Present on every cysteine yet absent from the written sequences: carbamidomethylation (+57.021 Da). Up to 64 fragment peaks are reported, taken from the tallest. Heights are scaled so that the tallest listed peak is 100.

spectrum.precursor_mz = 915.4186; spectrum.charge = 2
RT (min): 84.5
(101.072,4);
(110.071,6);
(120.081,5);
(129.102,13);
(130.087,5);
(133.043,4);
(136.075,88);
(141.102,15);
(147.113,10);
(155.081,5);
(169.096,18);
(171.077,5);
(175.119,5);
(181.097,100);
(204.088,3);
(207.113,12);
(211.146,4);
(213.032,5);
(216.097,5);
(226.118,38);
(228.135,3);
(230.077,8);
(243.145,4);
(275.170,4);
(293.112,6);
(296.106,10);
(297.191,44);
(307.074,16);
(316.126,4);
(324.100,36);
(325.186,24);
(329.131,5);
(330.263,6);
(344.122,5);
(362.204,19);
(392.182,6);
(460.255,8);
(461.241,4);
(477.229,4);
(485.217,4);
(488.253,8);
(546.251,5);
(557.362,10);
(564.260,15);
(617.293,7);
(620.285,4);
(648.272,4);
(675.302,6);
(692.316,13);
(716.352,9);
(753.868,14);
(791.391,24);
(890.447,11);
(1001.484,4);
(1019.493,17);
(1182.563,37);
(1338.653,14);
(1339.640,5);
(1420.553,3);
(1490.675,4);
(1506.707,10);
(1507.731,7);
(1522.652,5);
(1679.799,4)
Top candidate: YCPAGVYEVVQSDSGAK
Probability: 99%
Modified residues: only the fixed ones; Molecular formula: C79H120N20O28S; Share of listed intensity explained: 60%; Precursor neutral mass: 1828.823 Da
Matched peaks: y1 at 147.113, y3 at 275.170, y4 at 362.204, y5 at 477.229, y6 at 564.260, y7 at 692.316, y8 at 791.391, y9 at 890.447, y10 at 1019.493, y11 at 1182.563, y13 at 1338.653, y15 2+ at 753.868, b2 at 324.100, b6 at 648.272, y1-H2O at 129.102, y1-NH3 at 130.087, y6-H2O at 546.251, y7-NH3 at 675.302, y10-H2O at 1001.484, a2 at 296.106, a6 at 620.285, PA-CO internal at 141.102, PA internal at 169.096, QS internal at 216.097, PAG internal at 226.118, VQ internal at 228.135, YE internal at 293.112, PAGV internal at 325.186, VYE internal at 392.182, PAGVYE internal at 617.293, imm. Q at 101.072, imm. C(cam) at 133.043, imm. Y at 136.075

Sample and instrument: enzyme=trypsin. Recorded with HCD fragmentation (instrument: Q Exactive).